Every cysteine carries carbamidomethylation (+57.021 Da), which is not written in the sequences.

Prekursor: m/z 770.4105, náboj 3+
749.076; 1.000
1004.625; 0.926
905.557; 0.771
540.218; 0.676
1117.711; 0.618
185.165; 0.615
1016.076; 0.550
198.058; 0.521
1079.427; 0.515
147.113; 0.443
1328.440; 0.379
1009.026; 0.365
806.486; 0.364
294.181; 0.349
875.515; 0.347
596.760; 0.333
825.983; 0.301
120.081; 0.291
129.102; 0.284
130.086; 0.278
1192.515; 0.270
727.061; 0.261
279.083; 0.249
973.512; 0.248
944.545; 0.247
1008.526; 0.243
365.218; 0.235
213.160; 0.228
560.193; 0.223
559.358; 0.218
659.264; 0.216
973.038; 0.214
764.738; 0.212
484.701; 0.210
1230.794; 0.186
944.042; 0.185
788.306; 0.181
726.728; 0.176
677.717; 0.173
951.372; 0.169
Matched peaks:
| m/z | ion |
|---|---|
| 147.113 | y1+ +K |
| 294.181 | y2+ +F |
| 365.218 | y3+ +A |
| 806.486 | y7+ |
| 905.557 | y8+ +V |
| 1004.625 | y9+ +V |
| 1117.711 | y10+ +L |
| 559.358 | y10++ |
| 1230.794 | y11+ +I |
| 825.983 | y14++ +EYQ |
| 875.515 | y15++ +V |
| 944.042 | y16++ +H |
| 1016.076 | y18++ +SG |
| 677.717 | y18+++ |
| 726.728 | y19+++ +M(+15.99) |
| 279.083 | b2+ +MM(+15.99) |
| 560.193 | b5+ +SGH |
| 659.264 | b6+ +V |
| 788.306 | b7+ +E |
| 951.372 | b8+ +Y |
| 1079.427 | b9+ +Q |
| 540.218 | b9++ |
| 1192.515 | b10+ +I |
| 596.760 | b10++ |
| 1008.526 | b18++ |
| 129.102 | y1-H2O+ |
| 130.086 | y1-NH3+ |
| 749.076 | precursor-CH4SO+++ |
| 764.738 | precursor-NH3+++ |
| 185.165 | LV-CO internal |
| 213.160 | LV internal |
| 120.081 | F immonium |
| 727.061 | y19+++ isotope |
| 944.545 | y16++ isotope |
| 1009.026 | b18++ isotope |
Peptide call: MM(+15.99)SGHVEYQILVVTRLAAFK [more likely than not] or M(+15.99)MSGHVEYQILVVTRLAAFK [less likely]
Protein match: HCLS1-binding protein 3 (HS1BP3, Q53T59)

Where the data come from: The sample analysed here came from Homo sapiens. Digest: trypsin. Fragmentation | HCD.